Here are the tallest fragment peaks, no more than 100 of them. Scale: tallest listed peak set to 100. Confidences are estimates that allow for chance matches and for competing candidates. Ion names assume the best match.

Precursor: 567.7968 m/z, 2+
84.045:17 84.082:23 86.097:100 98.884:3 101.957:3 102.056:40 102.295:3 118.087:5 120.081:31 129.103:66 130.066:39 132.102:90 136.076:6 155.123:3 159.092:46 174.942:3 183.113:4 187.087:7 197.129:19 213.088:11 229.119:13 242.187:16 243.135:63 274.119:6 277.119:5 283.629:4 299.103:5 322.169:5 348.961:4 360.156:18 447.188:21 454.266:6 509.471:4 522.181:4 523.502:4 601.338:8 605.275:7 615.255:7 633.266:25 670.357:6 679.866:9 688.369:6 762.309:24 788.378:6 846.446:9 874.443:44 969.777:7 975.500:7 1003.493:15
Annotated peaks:
132.102 → y1+ +L
242.187 → b2+ +KL
454.266 → b4+ +PD
601.338 → b5+ +F
688.369 → b6+ +S
874.443 → b7+ +W
1003.493 → b8+ +E
243.135 → y2-H2O+
670.357 → b6-H2O+
975.500 → a8+
213.088 → PD internal
274.119 → SW internal
360.156 → PDF internal
447.188 → PDFS internal
633.266 → PDFSW internal
762.309 → PDFSWE internal
84.045 → E-H2O immonium
84.082 → K-NH3 immonium
86.097 → L/I immonium
102.056 → E immonium
120.081 → F immonium
159.092 → W immonium
Possible identities:
1. KLPDFSWEL, probability 0.99
Elemental formula: C55H79N11O15 | Mass error: +2.9 ppm | From protein: Armadillo repeat-containing protein 3 (ARMC3, Q5W041) | Taxon: Homo sapiens | Precursor neutral mass: 1133.579 Da

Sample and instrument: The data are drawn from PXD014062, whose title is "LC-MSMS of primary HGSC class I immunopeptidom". Derived from Homo sapiens. Experimental condition: material: ovarian tumor tissue; clinical group: high-grade serous ovarian carcinoma; extract: MHC class I immunoprecipitated peptides (W6/32). The experiment did not involve protease digestion of the sample. Instrument: Q Exactive HF.